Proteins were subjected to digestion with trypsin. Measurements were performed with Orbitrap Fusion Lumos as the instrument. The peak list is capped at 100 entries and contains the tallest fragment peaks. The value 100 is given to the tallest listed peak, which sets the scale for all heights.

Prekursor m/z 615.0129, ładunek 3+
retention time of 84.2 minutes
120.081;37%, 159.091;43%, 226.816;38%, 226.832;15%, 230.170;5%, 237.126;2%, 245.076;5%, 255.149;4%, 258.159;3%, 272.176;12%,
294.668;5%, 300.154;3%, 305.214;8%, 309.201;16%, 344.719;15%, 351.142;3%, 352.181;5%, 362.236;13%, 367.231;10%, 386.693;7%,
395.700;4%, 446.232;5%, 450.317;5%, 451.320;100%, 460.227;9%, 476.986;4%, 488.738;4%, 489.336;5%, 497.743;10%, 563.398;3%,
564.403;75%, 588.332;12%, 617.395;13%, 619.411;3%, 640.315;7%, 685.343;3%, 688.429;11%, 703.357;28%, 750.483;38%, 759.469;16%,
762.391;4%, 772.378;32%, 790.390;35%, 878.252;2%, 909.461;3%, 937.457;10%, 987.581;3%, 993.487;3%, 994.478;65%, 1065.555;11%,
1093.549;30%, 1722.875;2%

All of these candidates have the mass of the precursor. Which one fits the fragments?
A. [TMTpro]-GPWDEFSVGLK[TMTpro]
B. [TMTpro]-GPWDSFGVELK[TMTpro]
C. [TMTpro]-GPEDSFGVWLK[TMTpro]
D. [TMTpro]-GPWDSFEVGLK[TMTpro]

It is C, [TMTpro]-GPEDSFGVWLK[TMTpro].

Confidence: 0.99
Ion assignments:
  120.081 imm. F
  159.091 imm. W
  245.076 ED internal
  305.214 whole tag
  362.236 b1
  367.231 y3-NH3^2+
  451.320 y1
  564.403 y2
  588.332 b3
  685.343 b4-H2O
  703.357 b4
  750.483 y3
  762.391 a5
  772.378 b5-H2O
  790.390 b5
  909.461 a6
  937.457 b6
  994.478 b7
  1065.555 a8
  1093.549 b8